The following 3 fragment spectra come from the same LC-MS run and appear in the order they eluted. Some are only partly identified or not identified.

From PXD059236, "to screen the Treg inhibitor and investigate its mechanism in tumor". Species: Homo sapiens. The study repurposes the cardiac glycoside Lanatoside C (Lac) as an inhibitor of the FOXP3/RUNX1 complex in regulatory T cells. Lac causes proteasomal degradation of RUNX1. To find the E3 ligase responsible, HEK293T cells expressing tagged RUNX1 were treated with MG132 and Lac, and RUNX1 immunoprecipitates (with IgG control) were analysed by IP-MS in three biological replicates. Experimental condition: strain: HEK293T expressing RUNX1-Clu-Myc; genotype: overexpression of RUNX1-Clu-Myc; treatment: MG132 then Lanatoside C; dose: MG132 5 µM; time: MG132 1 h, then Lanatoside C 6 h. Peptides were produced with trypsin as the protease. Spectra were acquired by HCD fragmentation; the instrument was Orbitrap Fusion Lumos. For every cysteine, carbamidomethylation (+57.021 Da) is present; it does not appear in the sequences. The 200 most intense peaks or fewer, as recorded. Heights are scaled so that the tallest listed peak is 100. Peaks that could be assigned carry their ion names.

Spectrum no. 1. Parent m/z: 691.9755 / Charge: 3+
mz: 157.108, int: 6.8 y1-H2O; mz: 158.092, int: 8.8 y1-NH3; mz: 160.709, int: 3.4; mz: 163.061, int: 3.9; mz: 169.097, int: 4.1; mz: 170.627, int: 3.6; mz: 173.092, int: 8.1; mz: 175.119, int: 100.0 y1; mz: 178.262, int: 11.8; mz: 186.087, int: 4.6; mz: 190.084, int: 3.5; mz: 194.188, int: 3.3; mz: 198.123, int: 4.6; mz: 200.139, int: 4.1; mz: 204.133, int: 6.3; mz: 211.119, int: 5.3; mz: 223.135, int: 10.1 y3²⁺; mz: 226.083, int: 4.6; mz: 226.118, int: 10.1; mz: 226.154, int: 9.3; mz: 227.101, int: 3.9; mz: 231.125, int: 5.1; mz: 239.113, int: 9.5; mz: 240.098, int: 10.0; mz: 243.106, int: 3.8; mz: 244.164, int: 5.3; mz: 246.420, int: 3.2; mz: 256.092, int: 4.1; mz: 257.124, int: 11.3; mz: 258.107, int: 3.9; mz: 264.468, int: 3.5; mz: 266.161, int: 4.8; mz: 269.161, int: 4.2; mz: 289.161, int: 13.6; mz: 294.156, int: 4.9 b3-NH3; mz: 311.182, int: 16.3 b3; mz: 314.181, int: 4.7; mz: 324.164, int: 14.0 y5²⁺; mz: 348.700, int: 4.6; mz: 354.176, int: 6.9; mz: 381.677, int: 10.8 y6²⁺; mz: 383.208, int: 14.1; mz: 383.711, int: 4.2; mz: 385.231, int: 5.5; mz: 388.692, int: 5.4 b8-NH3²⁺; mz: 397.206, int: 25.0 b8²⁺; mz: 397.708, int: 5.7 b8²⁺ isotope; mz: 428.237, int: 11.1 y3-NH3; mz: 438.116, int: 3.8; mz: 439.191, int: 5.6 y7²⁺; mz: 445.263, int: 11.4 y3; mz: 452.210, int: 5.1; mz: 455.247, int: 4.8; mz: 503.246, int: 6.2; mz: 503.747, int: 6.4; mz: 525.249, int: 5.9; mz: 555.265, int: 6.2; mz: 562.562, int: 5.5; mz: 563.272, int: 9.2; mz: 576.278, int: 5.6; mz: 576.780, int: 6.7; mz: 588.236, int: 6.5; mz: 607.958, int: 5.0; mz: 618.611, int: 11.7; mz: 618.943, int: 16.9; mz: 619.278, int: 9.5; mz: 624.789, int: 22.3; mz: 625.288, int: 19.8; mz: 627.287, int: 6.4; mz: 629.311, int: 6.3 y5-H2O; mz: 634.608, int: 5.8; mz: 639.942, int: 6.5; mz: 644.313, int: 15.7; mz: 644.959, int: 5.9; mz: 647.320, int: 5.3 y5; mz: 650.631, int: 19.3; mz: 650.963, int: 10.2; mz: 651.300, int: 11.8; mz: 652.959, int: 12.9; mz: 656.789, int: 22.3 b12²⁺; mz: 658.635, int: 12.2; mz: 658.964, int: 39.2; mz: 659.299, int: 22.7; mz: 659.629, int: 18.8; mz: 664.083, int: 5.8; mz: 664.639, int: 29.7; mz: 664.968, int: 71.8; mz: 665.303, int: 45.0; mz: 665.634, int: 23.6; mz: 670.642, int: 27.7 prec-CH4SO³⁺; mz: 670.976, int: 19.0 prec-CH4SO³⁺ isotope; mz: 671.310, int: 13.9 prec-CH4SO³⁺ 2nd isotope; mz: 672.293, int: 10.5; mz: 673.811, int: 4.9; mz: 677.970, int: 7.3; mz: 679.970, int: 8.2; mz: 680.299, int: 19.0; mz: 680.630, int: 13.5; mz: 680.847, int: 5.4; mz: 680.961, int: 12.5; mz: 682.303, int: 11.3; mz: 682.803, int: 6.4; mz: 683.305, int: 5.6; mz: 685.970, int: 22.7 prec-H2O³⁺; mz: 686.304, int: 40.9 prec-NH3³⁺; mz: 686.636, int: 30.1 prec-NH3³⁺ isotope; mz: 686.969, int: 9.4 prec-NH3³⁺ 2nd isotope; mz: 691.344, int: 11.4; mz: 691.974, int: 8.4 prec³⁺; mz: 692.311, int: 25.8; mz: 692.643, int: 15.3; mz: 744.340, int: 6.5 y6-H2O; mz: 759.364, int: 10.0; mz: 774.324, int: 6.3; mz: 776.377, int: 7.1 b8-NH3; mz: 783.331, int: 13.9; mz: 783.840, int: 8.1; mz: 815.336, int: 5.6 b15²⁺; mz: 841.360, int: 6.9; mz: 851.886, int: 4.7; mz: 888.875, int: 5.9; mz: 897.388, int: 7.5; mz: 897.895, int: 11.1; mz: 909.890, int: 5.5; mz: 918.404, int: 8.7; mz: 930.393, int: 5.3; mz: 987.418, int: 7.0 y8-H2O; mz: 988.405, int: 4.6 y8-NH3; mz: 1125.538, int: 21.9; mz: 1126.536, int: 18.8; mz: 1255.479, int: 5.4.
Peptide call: GPRPGRGDM[Oxidation]EQN[Deamidated]DSDNRR (confidence 0.90)

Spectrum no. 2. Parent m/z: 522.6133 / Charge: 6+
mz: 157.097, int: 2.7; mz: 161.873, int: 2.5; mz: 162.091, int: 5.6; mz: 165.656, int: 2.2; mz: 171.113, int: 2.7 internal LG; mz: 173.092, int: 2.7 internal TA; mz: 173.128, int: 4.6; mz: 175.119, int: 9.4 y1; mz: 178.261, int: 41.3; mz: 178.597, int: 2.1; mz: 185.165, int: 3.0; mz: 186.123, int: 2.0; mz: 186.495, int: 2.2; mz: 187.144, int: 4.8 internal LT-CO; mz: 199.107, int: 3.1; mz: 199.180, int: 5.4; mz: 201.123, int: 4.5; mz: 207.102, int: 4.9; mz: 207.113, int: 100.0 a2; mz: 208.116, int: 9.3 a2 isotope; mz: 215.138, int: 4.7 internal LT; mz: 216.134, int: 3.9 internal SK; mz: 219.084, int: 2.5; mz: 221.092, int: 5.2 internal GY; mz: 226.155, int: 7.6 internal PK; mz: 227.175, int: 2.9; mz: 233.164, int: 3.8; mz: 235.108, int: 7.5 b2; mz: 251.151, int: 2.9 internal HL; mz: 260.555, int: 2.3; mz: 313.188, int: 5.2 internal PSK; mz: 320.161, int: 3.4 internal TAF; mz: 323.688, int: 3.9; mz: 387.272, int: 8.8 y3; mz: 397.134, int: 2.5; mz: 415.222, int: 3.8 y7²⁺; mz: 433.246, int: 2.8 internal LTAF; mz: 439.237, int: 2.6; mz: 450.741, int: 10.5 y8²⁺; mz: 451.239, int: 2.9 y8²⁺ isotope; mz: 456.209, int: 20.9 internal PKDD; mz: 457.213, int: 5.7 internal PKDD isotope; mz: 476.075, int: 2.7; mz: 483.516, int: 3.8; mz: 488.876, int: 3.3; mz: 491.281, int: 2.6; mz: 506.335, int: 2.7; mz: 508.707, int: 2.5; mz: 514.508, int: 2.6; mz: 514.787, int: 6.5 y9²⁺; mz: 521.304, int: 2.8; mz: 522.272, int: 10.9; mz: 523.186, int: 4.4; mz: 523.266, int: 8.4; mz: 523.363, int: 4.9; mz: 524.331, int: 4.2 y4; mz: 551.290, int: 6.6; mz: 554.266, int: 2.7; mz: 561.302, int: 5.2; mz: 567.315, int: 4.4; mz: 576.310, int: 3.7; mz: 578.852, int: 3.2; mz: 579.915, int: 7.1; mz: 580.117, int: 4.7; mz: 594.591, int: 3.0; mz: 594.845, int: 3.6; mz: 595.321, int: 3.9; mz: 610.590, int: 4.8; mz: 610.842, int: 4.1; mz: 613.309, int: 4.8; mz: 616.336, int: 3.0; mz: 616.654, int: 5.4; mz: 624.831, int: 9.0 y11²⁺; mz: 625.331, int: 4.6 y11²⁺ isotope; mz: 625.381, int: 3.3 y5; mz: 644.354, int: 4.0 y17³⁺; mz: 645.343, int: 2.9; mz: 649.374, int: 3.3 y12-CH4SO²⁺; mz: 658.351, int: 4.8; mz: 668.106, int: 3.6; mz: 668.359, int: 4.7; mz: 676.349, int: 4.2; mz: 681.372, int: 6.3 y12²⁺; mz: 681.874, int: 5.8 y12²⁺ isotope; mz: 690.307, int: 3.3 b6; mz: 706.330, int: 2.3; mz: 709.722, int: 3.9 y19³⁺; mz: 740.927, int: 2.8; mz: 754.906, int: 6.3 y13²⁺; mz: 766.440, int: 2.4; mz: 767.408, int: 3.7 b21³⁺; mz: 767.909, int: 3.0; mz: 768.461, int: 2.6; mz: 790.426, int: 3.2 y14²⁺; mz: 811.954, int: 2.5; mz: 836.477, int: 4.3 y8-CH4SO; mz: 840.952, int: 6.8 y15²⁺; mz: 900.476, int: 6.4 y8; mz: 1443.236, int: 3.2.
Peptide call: SFPKDDPSKPVHLTAFLGYKAGM[Oxidation]THIVR selected as M+2 (confidence 0.99)

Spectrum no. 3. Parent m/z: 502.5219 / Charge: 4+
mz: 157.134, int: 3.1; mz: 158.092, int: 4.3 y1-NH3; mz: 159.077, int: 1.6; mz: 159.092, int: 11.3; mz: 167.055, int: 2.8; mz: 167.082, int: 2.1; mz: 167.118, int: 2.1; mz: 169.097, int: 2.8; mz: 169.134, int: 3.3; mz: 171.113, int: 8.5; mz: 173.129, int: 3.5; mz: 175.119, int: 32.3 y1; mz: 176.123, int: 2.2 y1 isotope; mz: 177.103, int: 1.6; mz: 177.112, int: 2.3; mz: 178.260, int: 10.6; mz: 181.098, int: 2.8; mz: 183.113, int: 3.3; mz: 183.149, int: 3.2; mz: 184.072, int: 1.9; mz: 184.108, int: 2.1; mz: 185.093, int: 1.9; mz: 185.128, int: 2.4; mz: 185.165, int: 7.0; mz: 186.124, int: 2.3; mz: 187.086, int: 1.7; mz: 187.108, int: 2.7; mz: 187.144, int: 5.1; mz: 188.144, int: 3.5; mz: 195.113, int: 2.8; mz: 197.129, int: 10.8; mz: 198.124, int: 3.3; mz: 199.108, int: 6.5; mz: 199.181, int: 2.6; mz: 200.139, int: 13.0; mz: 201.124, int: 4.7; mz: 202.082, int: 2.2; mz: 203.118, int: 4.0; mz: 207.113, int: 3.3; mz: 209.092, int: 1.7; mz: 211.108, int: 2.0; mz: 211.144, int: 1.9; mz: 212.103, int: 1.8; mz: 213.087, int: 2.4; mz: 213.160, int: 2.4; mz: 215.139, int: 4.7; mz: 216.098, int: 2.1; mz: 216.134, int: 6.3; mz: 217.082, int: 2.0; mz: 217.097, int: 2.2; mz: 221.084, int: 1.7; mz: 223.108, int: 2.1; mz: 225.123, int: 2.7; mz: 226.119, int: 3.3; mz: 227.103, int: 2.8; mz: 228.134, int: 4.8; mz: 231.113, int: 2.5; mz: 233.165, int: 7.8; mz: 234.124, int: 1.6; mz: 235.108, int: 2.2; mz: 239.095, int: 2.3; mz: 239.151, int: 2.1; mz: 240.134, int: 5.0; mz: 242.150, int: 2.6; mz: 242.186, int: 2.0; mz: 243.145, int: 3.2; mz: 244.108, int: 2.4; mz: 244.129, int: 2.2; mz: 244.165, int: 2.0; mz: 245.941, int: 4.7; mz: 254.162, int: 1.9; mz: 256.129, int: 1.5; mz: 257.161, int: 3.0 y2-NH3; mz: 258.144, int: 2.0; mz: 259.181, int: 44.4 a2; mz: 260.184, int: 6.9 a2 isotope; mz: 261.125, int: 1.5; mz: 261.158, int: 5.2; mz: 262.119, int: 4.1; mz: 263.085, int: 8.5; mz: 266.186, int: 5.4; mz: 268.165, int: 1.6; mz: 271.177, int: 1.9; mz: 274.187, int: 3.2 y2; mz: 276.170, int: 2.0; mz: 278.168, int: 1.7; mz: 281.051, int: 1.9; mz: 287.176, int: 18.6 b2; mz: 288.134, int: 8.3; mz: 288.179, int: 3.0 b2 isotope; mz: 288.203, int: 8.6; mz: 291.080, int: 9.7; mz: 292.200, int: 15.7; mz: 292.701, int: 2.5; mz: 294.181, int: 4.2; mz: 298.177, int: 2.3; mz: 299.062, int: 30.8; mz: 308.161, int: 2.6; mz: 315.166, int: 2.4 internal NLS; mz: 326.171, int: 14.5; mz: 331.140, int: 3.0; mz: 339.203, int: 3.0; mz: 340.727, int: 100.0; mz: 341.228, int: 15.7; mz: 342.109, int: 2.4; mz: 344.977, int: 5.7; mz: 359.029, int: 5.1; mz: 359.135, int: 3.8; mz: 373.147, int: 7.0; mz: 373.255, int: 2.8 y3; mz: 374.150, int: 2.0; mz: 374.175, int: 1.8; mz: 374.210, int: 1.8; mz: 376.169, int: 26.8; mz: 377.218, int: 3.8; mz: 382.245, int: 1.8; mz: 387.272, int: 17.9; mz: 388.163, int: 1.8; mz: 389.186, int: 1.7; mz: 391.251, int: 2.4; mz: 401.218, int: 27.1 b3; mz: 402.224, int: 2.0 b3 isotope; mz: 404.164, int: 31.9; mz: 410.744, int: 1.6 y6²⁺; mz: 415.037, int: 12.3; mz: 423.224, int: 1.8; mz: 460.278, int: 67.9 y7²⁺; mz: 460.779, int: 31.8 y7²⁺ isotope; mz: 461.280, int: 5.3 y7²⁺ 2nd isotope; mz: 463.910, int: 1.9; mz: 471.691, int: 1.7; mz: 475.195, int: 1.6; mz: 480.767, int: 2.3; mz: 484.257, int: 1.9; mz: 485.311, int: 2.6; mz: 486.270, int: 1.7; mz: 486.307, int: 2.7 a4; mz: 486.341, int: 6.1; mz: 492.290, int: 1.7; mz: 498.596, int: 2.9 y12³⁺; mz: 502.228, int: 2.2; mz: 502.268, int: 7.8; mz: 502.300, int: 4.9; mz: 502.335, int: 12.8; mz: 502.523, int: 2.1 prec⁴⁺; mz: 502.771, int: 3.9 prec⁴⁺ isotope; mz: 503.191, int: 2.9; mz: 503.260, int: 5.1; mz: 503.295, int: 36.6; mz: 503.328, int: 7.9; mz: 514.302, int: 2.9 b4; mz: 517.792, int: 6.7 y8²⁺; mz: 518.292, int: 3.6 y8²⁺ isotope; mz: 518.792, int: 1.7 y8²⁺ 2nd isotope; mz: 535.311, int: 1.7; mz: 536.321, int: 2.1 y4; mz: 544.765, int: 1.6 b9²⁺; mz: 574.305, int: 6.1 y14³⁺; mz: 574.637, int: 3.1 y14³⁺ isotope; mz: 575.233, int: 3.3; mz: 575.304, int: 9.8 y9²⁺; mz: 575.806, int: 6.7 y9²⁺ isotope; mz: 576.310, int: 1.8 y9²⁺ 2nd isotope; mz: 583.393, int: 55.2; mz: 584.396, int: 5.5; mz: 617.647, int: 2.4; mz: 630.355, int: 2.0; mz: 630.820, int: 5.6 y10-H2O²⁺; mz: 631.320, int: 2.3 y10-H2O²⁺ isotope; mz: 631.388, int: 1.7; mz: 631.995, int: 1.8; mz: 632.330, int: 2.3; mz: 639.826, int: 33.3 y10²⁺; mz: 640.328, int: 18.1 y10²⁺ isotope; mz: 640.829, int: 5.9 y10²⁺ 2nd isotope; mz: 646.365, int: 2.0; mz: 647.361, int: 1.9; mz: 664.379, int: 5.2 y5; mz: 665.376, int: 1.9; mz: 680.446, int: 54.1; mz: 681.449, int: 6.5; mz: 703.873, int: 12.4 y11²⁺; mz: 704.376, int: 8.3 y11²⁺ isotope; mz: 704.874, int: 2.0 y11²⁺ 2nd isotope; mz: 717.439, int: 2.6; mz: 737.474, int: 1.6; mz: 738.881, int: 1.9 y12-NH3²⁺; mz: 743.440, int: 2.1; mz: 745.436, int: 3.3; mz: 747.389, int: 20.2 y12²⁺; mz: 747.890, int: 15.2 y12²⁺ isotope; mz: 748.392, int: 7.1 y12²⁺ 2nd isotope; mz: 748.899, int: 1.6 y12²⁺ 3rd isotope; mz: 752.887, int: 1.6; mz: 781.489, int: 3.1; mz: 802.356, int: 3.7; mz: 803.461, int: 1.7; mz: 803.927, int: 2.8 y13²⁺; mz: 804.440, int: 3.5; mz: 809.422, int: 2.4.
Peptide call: [Delta:H(2)C(2)]-LFNLSKEDDVRQYVVR (confidence 0.80)